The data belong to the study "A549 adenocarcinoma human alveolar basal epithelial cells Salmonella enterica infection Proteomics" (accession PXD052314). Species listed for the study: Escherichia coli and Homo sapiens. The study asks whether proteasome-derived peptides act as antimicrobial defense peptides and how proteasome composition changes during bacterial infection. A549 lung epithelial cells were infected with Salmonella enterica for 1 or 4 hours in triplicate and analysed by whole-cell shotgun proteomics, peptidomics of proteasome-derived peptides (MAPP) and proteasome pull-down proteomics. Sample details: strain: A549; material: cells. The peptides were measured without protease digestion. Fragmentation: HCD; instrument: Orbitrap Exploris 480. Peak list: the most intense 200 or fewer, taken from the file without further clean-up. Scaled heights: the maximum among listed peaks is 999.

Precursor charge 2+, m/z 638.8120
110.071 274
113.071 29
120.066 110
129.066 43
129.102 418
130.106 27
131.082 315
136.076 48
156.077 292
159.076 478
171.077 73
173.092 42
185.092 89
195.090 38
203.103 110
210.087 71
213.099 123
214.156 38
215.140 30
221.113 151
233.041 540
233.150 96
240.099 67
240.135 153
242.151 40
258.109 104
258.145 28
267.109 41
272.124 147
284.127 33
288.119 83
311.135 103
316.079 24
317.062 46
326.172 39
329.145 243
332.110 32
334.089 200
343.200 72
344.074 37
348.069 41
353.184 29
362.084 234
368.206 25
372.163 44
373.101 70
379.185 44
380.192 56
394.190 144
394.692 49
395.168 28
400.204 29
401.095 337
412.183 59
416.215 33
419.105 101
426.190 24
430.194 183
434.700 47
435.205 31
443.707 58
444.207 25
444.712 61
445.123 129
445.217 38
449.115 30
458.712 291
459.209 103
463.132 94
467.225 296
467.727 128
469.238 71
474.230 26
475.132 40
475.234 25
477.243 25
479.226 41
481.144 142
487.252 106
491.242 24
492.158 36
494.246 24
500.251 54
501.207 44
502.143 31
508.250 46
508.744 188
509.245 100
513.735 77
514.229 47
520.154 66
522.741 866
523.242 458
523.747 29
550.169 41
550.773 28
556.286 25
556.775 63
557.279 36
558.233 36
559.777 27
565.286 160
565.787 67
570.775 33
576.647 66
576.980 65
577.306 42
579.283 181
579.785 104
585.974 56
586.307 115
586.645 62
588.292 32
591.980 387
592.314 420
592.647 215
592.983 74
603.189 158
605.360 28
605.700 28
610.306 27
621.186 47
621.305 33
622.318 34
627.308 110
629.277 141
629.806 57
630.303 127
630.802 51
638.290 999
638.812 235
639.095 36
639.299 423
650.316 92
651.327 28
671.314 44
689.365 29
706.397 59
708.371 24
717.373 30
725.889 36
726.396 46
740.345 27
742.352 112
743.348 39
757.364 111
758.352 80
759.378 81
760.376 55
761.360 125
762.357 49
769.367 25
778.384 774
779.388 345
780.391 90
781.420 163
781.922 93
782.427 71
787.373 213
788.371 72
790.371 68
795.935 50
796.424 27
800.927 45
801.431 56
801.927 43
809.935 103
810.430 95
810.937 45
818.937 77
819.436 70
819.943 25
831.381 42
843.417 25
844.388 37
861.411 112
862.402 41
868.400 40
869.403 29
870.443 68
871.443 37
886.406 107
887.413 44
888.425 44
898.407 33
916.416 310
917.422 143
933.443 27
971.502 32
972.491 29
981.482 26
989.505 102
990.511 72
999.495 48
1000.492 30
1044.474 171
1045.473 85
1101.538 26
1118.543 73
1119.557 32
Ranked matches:
1. SAEKAYHEQLT, probability 99%
Chemical formula: C55H85N15O20 | Theoretical neutral mass: 1275.6095 Da | Precursor error: -0.1 ppm | Cleavages seen: 9 of 10 | Protein: Tubulin alpha-1C chain (TUBA1C, Q9BQE3) | Location: 277-287 | Observed mass: 1275.609 Da | Stretches of unproven order: S1-A2
Identified fragments: imm. H = 110.071, y1 = 120.066, a2 = 131.082, imm. Y = 136.076, b2 = 159.076, y2-H2O = 215.140, y2 = 233.150, b3 = 288.119, y3-H2O = 343.200, b7^2 = 394.190, b7^2+i = 394.692, int. HEQ = 395.168, b4 = 416.215, b8^2 = 458.712, b5-H2O = 469.238, b5 = 487.252, int. AYHE = 501.207, int. HEQL = 508.250, b9-H2O^2 = 513.735, b9-NH3^2 = 514.229, b9^2 = 522.741, b9^2+i = 523.242, b9^2+2i = 523.747, y9-H2O^2 = 550.773, int. YHEQ = 558.233, y9^2 = 559.777, b10-NH3^2 = 570.775, b10^2 = 579.283, b10^2+i = 579.785, a6 = 622.318, y5 = 627.308, precursor-H2O^2 = 629.806, precursor-NH3^2 = 630.303, precursor-NH3^2+i = 630.802, precursor^2 = 638.812, b6 = 650.316, a7 = 759.378, a7+i = 760.376, b7-H2O = 769.367, b7 = 787.373, b7+i = 788.371, y6 = 790.371, y7-NH3 = 844.388, y7 = 861.411, a8 = 888.425, b8-H2O = 898.407, b8 = 916.416, b8+i = 917.422, y8-H2O = 971.502, y8 = 989.505, y8+i = 990.511, b9 = 1044.474, b9+i = 1045.473, y9 = 1118.543